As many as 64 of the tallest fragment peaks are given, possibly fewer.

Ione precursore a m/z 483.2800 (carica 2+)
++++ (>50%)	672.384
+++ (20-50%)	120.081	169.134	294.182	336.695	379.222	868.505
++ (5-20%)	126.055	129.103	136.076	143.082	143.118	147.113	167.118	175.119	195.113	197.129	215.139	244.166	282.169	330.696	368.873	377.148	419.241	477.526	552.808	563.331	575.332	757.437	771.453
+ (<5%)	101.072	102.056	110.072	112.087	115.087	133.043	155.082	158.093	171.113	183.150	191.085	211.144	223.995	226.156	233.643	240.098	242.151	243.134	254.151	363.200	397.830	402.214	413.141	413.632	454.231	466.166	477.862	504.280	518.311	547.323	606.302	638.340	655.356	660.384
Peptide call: PPVPGVPFR (fairly confident)
PTMs: none; Monoisotopic mass: 964.5494 Da; Error: -4.1 ppm; Share of listed intensity explained: 59%; Bonds covered: 7 of 8; From protein: Melanoma-associated antigen C2 (MAGEC2, Q9UBF1); Position in protein: 2-10; Measured neutral mass: 964.545 Da; Order not shown by the fragments: P7-F8
Marked peaks:
imm. R-NH3: 112.087
imm. F: 120.081
int PG: 155.082
y1-NH3: 158.093
a2: 167.118
int PV-CO: 169.134
y1: 175.119
b2: 195.113
int PV: 197.129
int VPG: 254.151
b3: 294.182
y6++: 336.695
y3-NH3: 402.214
y3: 419.241
y4: 518.311
b6: 547.323
y5: 575.332
y6-NH3: 655.356
y6: 672.384
y7: 771.453
y8: 868.505

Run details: This one is from Homo sapiens. The sample: strain: K562; material: cytoplasmic fraction; extract: total protein; method: nanoLC-MS/MS Q Exactive Plus, data-dependent. Digestion was done with trypsin. The spectra were recorded with HCD fragmentation.